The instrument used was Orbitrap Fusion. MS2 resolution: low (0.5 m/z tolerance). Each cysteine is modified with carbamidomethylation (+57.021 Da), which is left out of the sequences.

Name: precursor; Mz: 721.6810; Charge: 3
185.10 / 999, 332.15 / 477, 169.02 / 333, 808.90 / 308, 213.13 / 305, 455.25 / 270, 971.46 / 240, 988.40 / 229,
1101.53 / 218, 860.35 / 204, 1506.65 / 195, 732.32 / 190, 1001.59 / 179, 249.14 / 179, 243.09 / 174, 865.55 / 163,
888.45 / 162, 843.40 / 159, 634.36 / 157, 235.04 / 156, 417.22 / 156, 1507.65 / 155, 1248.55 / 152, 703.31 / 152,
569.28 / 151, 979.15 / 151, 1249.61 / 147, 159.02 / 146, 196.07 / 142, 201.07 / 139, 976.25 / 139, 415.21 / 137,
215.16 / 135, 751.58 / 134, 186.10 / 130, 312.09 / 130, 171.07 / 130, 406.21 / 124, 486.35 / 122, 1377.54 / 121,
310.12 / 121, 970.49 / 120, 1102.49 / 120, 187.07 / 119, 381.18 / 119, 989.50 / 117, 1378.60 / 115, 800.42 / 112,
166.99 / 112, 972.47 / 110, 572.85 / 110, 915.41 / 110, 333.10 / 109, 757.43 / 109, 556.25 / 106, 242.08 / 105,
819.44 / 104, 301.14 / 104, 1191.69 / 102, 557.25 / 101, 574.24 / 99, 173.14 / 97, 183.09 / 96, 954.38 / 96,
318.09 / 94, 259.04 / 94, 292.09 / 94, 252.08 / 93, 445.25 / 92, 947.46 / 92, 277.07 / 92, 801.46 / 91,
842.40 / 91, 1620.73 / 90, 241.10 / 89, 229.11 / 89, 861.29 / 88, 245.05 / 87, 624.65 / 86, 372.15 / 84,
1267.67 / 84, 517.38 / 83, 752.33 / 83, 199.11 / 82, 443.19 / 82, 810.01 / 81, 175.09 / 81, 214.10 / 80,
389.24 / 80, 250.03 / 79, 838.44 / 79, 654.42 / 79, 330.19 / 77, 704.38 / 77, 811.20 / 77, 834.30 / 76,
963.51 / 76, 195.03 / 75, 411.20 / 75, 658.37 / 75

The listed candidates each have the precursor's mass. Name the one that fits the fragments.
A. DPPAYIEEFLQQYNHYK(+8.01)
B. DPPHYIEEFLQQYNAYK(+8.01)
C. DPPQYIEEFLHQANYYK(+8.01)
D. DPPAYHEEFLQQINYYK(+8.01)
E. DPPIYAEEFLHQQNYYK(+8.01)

DPPAYIEEFLQQYNHYK(+8.01), candidate A. The matched b and y ions number 17 for A, 7 for B, 8 for C, 7 for D and 12 for E.

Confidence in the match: 99%
Interpreted peaks:
| m/z | ion |
|---|---|
| 185.10 | a_2 |
| 213.13 | b_2 |
| 455.25 | y_3 |
| 971.46 | y_7-NH3 |
| 988.40 | y_7 |
| 1101.53 | y_8 |
| 860.35 | y_6 |
| 1506.65 | y_11 |
| 732.32 | y_5 |
| 843.40 | y_6-NH3 |
| 1507.65 | y_11 isotope |
| 1248.55 | y_9 |
| 569.28 | y_4 |
| 1249.61 | y_9 isotope |
| 976.25 | y_15++ |
| 1377.54 | y_10 |
| 310.12 | b_3 |
| 1102.49 | y_8 isotope |
| 381.18 | b_4 |
| 989.50 | y_7 isotope |
| 1378.60 | y_10 isotope |
| 972.47 | y_7-NH3 isotope |
| 915.41 | b_8 |
| 301.14 | y_2-NH3 |
| 318.09 | y_2 |
| 292.09 | b_3-H2O |
| 842.40 | y_6-H2O |
| 861.29 | y_6 isotope |
| 195.03 | b_2-H2O |